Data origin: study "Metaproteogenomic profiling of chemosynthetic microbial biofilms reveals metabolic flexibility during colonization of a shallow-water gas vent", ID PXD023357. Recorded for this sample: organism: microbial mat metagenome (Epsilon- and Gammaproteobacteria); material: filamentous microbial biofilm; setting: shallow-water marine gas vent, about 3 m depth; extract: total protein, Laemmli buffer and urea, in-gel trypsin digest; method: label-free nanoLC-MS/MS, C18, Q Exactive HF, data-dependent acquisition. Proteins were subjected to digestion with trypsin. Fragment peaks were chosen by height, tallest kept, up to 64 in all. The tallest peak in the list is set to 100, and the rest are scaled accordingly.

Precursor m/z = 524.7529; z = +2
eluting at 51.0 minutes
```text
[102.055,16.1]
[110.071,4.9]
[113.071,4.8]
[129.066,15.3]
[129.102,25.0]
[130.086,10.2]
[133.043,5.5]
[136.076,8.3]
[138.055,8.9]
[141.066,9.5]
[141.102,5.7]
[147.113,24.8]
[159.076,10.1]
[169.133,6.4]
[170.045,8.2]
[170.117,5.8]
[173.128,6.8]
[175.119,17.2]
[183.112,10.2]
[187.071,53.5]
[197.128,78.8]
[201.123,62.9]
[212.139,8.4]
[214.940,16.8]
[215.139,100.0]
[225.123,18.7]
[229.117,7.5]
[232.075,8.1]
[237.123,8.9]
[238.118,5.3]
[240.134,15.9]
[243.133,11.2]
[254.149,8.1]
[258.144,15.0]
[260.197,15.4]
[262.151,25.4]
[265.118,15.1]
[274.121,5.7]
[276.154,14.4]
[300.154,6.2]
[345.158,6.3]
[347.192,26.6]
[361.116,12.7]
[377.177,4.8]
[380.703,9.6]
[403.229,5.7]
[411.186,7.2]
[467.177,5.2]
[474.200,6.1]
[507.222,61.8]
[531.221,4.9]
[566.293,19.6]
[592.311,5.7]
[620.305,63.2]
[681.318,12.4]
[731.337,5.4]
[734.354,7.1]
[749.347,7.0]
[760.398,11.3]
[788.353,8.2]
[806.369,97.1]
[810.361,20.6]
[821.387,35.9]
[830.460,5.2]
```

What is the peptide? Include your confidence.
EIGEIC[+57.0215]AEK
Estimated confidence: 0.99

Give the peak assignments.
102.055 (a1), 129.102 (y1-H2O), 130.086 (y1-NH3), 133.043 (C(cam) immonium), 147.113 (y1), 159.076 (internal GE-CO), 187.071 (internal GE), 215.139 (a2), 225.123 (b2-H2O), 232.075 (internal C[+57.0215]A), 243.133 (b2), 258.144 (y2-H2O), 274.121 (internal IC[+57.0215]), 276.154 (y2), 300.154 (b3), 345.158 (internal IC[+57.0215]A), 347.192 (y3), 361.116 (internal C[+57.0215]AE), 411.186 (b4-H2O), 474.200 (internal EIC[+57.0215]A), 507.222 (y4), 620.305 (y5), 731.337 (y6-H2O), 749.347 (y6), 788.353 (y7-H2O), 806.369 (y7)